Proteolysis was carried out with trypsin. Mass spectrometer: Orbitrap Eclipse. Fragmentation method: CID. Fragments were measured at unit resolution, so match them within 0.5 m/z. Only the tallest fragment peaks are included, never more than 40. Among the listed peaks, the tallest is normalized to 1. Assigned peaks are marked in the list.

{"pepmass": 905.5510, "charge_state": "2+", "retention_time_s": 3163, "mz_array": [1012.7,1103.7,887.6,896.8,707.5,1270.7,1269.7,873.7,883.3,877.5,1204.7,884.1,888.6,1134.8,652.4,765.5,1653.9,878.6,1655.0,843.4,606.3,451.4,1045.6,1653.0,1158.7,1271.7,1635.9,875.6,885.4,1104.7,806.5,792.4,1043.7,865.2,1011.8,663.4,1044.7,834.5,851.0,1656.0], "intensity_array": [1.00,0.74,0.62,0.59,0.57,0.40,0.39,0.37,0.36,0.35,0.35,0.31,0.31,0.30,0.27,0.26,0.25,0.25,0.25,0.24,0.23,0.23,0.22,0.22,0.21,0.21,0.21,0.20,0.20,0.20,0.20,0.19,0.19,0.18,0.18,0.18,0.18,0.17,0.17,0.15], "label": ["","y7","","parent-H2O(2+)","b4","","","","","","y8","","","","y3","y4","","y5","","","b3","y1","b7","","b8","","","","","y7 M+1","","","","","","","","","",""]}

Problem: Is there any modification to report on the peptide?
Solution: Yes, this peptide has a TMTpro tag on the N-terminus and a TMTpro tag on K11.

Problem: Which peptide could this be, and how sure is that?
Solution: [TMTpro]-TTVTPQIINSK[TMTpro], 0.99

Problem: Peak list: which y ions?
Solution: y1, y3, y4, y5, y7 and y8.

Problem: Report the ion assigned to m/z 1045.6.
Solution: It is b7 at m/z 1045.6: the first 7 residues (TTVTPQI), charge 1+.